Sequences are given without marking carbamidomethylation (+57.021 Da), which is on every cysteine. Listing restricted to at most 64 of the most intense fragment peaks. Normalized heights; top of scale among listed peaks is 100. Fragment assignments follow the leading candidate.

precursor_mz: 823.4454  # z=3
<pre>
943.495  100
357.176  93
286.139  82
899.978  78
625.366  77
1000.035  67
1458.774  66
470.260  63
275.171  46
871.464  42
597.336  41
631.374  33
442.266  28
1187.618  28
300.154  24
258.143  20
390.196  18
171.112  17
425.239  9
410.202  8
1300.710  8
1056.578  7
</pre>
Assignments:
| m/z | ion |
|---|---|
| 171.112 | b2 |
| 258.143 | a3 |
| 275.171 | y2 |
| 286.139 | b3 |
| 300.154 | internal LDA |
| 357.176 | b4 |
| 390.196 | y3 |
| 442.266 | a5 |
| 470.260 | b5 |
| 631.374 | y5 |
| 871.464 | y16^2+ |
| 899.978 | y17^2+ |
| 943.495 | y18^2+ |
| 1000.035 | y19^2+ |
| 1056.578 | y20^2+ |
| 1187.618 | y10 |
| 1300.710 | y11 |
| 1458.774 | y13 |
Matches:
* GLDALLSGPSVSALEEQAVKIDQK (prob. 0.99)
Calculated monoisotopic mass: 2467.3170 Da
Precursor error: -1.1 ppm
Intensity explained: 86%
Protein's organism: Pseudomonas putida
Residues whose order the peaks leave open: G1-L2, P9-V11, S12-A13, E15-V19, K20-I21, Q23-K24

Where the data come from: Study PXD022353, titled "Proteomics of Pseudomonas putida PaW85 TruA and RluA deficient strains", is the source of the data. Taxonomy: Pseudomonas putida KT2440. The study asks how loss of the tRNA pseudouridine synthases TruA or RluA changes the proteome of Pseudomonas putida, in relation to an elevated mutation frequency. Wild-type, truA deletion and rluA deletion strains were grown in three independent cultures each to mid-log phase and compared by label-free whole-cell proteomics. Recorded for this sample: strain: PaW85 (KT2440 isogenic); material: whole cells; genotype: wild type; medium: M9 glucose + casamino acids; time: mid-log phase. Digestion was done with trypsin. Instrument for these spectra: LTQ Orbitrap XL.